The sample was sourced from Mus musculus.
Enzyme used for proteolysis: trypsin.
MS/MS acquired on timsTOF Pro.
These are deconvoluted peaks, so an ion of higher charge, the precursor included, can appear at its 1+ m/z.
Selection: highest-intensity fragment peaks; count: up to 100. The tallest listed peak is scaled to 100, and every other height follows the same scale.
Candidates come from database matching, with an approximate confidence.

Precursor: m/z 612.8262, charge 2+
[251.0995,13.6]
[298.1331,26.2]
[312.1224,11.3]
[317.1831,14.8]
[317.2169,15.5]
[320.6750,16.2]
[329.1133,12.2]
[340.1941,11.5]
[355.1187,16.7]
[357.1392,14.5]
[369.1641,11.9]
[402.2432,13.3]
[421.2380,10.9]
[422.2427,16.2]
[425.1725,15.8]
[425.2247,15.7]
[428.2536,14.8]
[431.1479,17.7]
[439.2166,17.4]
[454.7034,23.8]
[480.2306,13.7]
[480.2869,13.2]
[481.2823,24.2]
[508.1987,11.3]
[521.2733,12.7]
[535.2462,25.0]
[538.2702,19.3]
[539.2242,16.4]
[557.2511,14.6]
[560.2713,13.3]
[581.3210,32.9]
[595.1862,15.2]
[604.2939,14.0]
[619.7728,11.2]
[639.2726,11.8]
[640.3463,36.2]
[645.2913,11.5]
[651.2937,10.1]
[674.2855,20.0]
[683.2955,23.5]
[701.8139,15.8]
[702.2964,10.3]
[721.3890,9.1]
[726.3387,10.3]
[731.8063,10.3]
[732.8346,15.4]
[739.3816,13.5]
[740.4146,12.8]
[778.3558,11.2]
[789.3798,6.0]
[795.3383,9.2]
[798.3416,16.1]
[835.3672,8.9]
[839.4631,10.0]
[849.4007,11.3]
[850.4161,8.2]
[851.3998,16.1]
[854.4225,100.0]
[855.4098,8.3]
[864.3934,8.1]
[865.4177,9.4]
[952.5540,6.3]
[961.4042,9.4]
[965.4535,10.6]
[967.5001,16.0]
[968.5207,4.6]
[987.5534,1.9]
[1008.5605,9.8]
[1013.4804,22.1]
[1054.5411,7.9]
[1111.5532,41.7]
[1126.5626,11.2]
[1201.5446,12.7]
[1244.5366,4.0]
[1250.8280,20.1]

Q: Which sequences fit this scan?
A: IGSLDSATYLGK
Estimated probability: 0.99

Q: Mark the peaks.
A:
- y3 +LGK, 317.2169
- y4 +Y, 480.2869
- y5 +T, 581.3210
- y8 +DSA, 854.4225
- y9 +L, 967.5001
- y10 +S, 1054.5411
- y11 +G, 1111.5532
- y7-H2O, 721.3890

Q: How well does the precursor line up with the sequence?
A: Calculated m/z 612.8272 implies an error of -1.6 ppm.